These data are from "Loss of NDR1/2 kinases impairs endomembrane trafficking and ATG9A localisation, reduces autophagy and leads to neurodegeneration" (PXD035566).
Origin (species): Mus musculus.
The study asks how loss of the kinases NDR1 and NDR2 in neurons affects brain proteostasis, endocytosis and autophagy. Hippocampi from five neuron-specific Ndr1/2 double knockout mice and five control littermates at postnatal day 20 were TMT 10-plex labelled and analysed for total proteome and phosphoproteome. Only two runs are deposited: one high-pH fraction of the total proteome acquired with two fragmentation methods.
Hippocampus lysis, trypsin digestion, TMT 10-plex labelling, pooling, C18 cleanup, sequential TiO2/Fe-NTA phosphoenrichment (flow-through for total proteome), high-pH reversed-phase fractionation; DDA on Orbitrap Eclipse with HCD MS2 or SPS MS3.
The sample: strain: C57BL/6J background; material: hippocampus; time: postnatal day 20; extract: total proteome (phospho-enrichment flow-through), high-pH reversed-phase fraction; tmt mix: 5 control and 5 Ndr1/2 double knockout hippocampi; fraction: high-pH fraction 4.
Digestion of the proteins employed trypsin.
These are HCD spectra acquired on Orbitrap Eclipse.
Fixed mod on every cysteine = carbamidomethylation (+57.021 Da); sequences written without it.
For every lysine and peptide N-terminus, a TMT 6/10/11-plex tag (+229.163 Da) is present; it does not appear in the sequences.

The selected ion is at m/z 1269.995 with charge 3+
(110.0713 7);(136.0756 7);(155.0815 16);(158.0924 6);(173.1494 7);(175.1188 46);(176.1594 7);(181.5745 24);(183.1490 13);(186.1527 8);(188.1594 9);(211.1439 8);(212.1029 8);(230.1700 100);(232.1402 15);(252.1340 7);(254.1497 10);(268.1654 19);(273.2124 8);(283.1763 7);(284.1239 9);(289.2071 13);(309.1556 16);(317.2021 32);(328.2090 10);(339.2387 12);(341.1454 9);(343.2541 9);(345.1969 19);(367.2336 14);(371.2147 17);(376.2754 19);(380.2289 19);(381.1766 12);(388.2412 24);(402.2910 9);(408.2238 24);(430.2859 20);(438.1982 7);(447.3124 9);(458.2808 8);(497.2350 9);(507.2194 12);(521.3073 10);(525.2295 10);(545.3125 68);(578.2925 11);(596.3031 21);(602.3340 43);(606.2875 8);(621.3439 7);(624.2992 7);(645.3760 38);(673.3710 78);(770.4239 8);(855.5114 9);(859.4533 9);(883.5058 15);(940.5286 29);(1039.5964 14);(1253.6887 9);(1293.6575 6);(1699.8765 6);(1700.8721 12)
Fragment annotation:
| m/z | ion |
|---|---|
| 136.08 | Imm-Y |
| 155.08 | internal PG |
| 158.09 | y(1)-NH3 |
| 175.12 | y(1) |
| 183.15 | internal PI-CO |
| 211.14 | internal PI |
| 212.10 | internal GPG |
| 230.17 | cleaved tag |
| 252.13 | internal PPG |
| 254.15 | internal VPG |
| 268.17 | internal PIG |
| 284.12 | internal PGE |
| 289.21 | a(1) |
| 309.16 | internal PGPG |
| 317.20 | b(1) |
| 341.15 | internal DGAP |
| 367.23 | internal PIGV |
| 371.21 | y(3)-NH3 |
| 381.18 | internal PPGE |
| 388.24 | y(3) |
| 402.29 | a(2) |
| 408.22 | internal PGPGV |
| 430.29 | b(2) |
| 438.20 | internal PPGEG |
| 521.31 | internal PGPGVI |
| 525.23 | internal PPGEGS |
| 545.31 | b(3) |
| 602.33 | b(4) |
| 645.38 | a(5) |
| 673.37 | b(5) |
| 770.42 | b(6) |
| 855.51 | a(7) |
| 883.51 | b(7) |
| 940.53 | b(8) |
| 1039.60 | b(9) |
| 1253.69 | b(11) |
| 1699.88 | y(16)-NH3 |
| 1700.87 | y(16)-NH3 isotope |
Proposed sequence: SLDGAPIGVVDQSPPGEGSVPGPGVISYTTIQDGRR
ID confidence: 0.90
Calculated monoisotopic mass: 3806.9642 Da; Matched intensity: 74%; Bond coverage: 12 of 35; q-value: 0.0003; Protein: Band 4.1-like protein 2 (Epb41l2, O70318); Residues: 543-578; Order not fixed by the main ion series: V10-D11, Q12-D33, G34-R35